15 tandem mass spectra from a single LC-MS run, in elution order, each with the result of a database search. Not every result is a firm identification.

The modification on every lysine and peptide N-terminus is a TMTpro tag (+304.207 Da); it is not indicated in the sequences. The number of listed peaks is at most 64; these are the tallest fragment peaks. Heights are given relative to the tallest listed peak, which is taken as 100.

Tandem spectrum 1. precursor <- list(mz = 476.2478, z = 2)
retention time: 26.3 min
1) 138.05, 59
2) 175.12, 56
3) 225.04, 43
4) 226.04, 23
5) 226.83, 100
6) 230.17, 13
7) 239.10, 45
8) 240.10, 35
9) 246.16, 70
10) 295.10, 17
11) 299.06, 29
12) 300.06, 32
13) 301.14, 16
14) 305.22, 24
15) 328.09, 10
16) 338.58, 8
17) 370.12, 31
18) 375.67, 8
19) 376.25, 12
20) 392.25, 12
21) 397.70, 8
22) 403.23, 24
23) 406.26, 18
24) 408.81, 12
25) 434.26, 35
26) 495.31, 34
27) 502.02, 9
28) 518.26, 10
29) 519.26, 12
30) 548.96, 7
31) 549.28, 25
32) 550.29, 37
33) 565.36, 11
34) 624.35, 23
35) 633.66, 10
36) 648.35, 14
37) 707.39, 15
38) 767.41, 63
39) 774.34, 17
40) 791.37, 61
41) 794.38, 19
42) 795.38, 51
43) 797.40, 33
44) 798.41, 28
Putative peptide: no reliable match

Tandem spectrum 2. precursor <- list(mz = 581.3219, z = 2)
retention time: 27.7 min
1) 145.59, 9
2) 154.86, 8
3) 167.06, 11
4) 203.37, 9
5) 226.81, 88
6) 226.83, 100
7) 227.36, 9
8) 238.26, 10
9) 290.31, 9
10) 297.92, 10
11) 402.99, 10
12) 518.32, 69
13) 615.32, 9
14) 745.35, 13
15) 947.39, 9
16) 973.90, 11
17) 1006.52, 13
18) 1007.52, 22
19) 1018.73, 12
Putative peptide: unassigned

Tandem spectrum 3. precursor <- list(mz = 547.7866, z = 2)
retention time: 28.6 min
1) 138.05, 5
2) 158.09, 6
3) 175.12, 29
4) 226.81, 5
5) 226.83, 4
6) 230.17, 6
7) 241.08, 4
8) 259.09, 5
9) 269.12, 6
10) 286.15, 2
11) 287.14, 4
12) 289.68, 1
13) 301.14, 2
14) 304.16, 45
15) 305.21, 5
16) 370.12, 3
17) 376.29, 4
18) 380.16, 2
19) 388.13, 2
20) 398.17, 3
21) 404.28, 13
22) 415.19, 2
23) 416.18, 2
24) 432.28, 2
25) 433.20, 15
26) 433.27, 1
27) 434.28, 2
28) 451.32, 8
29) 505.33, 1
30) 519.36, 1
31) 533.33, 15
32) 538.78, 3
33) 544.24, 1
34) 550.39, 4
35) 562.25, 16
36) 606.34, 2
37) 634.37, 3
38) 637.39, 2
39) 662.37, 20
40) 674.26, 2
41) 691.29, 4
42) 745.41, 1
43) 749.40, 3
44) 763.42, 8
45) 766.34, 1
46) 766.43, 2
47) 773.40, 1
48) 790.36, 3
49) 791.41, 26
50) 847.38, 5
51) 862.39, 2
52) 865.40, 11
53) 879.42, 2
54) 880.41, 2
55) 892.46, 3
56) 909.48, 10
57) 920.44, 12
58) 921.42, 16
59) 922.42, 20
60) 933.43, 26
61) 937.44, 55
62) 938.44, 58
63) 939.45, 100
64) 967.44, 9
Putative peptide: not identified

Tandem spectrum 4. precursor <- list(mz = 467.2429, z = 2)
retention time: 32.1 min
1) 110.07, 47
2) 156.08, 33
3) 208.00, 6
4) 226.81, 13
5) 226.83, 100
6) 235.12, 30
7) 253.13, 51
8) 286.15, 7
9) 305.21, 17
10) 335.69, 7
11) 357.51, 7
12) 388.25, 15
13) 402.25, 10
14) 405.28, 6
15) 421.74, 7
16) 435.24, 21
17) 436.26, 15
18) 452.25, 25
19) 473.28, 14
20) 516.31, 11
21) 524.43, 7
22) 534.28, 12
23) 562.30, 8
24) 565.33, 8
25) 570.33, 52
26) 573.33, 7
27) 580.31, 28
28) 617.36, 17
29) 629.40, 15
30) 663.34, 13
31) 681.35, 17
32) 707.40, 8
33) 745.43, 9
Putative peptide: not identified

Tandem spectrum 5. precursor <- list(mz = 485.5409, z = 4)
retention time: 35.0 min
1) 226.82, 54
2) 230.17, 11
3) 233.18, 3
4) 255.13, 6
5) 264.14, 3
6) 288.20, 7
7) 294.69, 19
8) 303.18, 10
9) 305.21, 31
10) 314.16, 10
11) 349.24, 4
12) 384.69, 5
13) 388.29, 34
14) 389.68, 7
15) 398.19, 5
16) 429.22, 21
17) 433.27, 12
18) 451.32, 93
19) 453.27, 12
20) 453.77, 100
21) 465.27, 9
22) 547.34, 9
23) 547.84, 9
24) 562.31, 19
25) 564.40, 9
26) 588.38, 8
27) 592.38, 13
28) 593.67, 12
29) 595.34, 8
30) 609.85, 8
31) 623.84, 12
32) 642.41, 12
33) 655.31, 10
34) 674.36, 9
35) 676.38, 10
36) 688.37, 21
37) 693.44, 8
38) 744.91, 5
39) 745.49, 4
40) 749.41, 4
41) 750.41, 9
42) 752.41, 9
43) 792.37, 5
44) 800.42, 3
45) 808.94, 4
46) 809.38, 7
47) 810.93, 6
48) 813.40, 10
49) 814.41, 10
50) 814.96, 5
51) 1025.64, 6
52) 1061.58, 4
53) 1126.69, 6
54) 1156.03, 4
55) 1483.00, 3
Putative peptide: QEVKEEHK
Conf.: fair, 80%
Ion assignments: y(1) at 451.32, y(2) at 588.38, y(2)^2 at 294.69, b(1) at 433.27, b(2) at 562.31, b(4)^2 at 547.34, b(6)^2 at 676.38, b(7)^2 at 744.91, whole tag at 305.21, b(4)^2 M+1 at 547.84

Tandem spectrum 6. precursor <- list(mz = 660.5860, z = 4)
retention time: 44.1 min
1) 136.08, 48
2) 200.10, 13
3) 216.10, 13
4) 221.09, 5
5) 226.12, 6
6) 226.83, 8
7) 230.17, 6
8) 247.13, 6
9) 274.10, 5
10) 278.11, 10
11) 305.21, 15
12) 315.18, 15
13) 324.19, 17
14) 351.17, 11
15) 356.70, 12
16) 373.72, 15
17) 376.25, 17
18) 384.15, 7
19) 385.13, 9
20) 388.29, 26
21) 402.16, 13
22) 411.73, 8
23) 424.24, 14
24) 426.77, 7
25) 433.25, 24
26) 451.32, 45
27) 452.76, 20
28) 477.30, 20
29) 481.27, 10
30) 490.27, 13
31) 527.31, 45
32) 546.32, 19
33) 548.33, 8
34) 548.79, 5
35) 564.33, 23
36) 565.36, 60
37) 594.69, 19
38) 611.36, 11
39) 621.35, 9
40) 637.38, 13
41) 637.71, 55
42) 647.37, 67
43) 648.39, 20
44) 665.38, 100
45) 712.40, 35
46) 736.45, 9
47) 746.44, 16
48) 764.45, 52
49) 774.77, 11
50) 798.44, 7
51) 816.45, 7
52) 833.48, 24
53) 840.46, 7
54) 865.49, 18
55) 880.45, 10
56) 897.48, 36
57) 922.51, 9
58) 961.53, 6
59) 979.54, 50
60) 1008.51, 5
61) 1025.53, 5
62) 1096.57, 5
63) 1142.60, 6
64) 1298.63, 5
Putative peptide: unassigned

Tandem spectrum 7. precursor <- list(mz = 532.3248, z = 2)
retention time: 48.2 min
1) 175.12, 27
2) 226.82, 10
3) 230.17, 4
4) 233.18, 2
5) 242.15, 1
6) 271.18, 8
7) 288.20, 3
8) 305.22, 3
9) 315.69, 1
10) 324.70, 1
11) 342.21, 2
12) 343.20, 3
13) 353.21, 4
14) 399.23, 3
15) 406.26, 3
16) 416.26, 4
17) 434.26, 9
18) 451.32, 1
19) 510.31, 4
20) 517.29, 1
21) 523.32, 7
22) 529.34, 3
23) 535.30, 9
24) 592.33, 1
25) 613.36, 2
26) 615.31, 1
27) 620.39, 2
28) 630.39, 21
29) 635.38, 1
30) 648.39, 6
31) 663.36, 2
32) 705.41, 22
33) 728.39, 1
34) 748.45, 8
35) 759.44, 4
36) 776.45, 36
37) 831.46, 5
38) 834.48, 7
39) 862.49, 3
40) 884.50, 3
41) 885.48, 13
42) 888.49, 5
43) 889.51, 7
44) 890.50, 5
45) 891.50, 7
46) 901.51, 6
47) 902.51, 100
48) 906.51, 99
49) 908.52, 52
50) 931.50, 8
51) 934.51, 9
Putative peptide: ETLGAIR
Conf.: good, 95%
Precursor mass error: -0.7 ppm
Bond coverage: 6 of 6
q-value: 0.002
Residues whose order the peaks leave open: none
Ion assignments: y(1) at 175.12, y(2) at 288.20, y(4) at 416.26, y(5) at 529.34, y(6) at 630.39, b(1) at 434.26, b(2) at 535.30, b(3) at 648.39, b(4) at 705.41, b(5) at 776.45, y(2)-NH3 at 271.18, y(3)-NH3 at 342.21, y(4)-NH3 at 399.23, y(6)-NH3 at 613.36, b(2)-H2O at 517.29, a(1) at 406.26, a(3) at 620.39, a(5) at 748.45, p-H2O^2 at 523.32, int. LGA at 242.15, int. TLGA at 343.20, whole tag at 305.22

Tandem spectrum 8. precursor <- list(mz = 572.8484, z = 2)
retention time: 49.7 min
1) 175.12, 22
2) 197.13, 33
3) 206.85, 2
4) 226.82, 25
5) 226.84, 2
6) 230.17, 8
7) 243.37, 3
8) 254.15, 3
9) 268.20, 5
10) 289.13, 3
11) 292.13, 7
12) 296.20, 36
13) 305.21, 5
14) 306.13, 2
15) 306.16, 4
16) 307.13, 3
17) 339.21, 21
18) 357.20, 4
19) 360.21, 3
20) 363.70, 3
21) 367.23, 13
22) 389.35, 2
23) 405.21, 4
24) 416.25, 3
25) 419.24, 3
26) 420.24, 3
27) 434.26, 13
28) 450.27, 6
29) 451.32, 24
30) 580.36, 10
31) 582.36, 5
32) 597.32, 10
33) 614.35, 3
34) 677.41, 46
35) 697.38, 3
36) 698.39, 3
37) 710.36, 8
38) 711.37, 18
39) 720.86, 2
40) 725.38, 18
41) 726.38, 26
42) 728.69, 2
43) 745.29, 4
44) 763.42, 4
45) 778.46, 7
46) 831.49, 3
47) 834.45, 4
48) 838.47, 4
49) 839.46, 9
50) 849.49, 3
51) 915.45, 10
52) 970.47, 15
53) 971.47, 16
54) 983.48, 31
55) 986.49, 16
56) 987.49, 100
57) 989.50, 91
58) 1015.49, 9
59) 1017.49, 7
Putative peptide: none found

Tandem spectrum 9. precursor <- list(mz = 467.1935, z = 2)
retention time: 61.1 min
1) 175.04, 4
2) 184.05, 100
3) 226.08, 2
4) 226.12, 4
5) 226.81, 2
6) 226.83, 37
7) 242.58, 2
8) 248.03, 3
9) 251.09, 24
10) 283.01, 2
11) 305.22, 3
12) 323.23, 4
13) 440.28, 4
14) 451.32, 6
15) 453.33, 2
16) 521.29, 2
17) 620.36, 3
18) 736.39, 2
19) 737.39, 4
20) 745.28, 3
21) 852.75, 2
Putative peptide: none found

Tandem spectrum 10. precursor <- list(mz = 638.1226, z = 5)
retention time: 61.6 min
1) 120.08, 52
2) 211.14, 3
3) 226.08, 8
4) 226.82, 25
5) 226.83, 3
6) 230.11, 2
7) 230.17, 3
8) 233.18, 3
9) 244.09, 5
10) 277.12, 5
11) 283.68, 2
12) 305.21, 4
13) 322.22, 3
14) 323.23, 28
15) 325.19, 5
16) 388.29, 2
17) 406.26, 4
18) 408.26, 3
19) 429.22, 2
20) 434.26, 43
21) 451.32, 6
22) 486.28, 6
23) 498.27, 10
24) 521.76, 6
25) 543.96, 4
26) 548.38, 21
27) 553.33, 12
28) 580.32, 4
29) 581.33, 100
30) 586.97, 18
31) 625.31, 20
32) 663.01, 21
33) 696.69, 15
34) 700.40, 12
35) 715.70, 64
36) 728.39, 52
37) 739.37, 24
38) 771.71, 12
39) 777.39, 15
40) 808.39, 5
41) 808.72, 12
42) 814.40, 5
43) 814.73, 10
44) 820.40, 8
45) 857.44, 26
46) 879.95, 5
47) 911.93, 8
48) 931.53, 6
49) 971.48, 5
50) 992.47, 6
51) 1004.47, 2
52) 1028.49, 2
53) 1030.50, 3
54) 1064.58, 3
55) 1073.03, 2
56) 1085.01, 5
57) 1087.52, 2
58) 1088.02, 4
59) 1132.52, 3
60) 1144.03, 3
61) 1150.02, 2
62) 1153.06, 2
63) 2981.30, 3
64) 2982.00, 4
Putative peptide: no confident match

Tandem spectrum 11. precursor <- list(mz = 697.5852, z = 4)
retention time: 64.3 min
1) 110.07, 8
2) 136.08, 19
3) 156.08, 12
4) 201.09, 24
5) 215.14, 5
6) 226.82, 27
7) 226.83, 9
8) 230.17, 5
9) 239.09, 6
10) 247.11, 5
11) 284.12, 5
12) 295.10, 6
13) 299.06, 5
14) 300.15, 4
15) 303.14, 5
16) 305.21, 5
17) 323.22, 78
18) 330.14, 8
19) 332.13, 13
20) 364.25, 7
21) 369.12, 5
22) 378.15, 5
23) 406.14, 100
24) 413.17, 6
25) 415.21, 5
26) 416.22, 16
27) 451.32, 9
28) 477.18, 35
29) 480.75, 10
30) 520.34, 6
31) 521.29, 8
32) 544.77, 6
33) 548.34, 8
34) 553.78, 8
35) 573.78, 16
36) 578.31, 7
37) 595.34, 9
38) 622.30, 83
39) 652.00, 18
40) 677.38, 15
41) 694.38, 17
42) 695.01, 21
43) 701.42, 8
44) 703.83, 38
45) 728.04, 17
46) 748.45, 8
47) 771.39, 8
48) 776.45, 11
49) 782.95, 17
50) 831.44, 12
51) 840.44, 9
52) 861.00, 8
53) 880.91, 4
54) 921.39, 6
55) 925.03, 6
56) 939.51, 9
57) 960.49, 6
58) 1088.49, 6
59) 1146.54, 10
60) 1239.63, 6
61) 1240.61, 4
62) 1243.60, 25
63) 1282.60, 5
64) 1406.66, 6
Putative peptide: no reliable match

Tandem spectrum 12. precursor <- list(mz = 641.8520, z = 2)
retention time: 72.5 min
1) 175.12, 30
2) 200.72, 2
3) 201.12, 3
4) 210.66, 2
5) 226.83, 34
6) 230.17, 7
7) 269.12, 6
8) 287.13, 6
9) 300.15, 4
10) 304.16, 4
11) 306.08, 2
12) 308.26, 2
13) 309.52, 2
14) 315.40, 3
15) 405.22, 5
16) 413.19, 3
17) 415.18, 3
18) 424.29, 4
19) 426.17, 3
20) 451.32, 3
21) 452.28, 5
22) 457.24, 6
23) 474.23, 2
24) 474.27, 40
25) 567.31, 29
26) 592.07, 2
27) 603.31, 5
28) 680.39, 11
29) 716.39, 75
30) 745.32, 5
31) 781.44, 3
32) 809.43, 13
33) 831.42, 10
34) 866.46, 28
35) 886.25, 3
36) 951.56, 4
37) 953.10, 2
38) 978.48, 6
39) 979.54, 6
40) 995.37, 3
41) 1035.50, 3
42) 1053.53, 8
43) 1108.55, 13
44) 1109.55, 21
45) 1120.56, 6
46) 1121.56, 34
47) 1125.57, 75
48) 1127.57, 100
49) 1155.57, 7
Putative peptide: no confident match

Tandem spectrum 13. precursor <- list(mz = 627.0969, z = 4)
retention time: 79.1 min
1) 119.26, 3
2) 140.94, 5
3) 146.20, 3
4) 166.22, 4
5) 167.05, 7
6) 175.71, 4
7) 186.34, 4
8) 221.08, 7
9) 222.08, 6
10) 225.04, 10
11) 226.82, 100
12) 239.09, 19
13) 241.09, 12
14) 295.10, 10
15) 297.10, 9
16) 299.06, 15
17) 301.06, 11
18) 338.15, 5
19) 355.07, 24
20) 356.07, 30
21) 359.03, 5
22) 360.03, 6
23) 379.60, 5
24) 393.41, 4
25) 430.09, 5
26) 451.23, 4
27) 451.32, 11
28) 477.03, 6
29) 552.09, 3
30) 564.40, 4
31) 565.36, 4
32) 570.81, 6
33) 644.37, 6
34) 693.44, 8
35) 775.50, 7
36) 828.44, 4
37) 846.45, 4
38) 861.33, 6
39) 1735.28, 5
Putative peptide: no peptide assigned

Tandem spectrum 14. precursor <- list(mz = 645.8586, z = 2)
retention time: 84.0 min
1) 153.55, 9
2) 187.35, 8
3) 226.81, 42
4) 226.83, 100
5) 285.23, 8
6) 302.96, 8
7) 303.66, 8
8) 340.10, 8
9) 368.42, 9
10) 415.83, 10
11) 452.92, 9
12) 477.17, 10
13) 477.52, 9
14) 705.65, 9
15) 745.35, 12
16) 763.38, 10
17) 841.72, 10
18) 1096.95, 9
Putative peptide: no confident match

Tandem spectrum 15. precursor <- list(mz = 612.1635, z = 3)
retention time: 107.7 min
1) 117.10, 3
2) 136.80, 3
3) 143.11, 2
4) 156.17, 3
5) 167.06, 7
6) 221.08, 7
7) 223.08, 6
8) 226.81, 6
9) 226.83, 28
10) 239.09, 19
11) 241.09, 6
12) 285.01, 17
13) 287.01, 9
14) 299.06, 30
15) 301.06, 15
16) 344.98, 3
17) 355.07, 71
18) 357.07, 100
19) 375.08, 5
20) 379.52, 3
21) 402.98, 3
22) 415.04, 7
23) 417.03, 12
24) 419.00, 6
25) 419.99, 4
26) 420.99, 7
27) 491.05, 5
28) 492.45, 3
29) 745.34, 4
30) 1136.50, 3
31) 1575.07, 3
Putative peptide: unknown

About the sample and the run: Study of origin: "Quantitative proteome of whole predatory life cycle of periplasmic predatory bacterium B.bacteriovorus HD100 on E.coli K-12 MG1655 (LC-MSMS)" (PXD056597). Origin (species): Bdellovibrio bacteriovorus HD100. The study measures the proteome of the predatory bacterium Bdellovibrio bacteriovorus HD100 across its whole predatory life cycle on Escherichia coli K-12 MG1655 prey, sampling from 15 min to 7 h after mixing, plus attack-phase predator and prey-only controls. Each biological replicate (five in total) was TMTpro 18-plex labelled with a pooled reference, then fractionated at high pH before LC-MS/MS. Sample details: strain: HD100 and K-12 MG1655; material: cell pellet; genotype: wild type; medium: Ca/HEPES buffer. Protein digestion was performed with trypsin. Measured on Orbitrap Fusion Lumos.